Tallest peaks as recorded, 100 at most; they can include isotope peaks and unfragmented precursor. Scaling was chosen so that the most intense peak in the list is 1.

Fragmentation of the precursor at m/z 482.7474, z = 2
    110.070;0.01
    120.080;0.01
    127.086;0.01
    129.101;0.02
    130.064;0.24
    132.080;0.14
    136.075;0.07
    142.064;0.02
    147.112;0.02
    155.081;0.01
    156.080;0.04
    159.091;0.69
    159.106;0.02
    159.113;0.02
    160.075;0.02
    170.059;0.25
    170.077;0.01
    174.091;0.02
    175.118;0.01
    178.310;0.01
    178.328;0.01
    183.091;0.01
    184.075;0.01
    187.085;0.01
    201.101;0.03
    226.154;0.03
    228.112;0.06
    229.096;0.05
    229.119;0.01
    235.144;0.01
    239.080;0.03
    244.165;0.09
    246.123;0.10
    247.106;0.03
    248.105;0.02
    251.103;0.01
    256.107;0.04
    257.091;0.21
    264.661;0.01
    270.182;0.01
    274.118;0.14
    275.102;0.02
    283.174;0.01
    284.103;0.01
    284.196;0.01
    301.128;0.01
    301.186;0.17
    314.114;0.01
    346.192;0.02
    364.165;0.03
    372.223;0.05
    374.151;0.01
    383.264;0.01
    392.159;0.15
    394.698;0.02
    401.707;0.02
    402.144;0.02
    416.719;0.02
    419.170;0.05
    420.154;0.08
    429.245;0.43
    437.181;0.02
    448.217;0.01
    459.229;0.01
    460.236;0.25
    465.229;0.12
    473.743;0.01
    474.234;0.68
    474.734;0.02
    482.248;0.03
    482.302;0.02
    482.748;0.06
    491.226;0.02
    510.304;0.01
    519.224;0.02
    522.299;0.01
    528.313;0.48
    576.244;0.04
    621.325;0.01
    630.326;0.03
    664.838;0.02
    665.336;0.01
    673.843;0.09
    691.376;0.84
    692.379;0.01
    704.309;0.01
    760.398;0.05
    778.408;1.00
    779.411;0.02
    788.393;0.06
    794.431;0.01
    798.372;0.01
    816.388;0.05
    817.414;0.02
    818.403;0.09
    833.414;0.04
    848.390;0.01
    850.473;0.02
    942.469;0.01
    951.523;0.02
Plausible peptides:
1. WSYVGAGPK (99%)
Modified residues: none; Elemental formula: C46H65N11O12; Theoretical neutral mass: 963.4814 Da; Share of listed intensity explained: 65%
Explained peaks:
ion	m/z
internal GP-CO	127.086
y1-H2O	129.101
imm(Y)	136.075
y1	147.112
internal GP	155.081
imm(W)	159.091
y2-H2O	226.154
y2	244.165
a2	246.123
internal SY	251.103
b2-H2O	256.107
y6++	264.661
b2	274.118
y3-H2O	283.174
y3	301.186
y7++	346.192
y4	372.223
b3-H2O	419.170
y5	429.245
b3	437.181
parent-H2O++	473.743
parent-NH3++	474.234
parent-NH3++ isotope	474.734
parent++	482.748
y6	528.313
y7	691.376
y7 isotope	692.379
y8-H2O	760.398
y8	778.408
y8 isotope	779.411

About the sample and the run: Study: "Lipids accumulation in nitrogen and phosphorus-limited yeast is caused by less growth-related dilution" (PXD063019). The study covers Yarrowia lipolytica and Rhodotorula toruloides. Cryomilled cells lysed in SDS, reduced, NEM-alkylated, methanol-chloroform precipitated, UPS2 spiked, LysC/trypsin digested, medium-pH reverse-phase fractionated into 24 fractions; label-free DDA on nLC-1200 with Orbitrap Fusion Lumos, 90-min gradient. Recorded for this sample: strain: IFO0880; material: cells; method: label-free data-dependent acquisition, Orbitrap Fusion Lumos. The protein sample was treated with trypsin for digestion. Precursors were fragmented using HCD.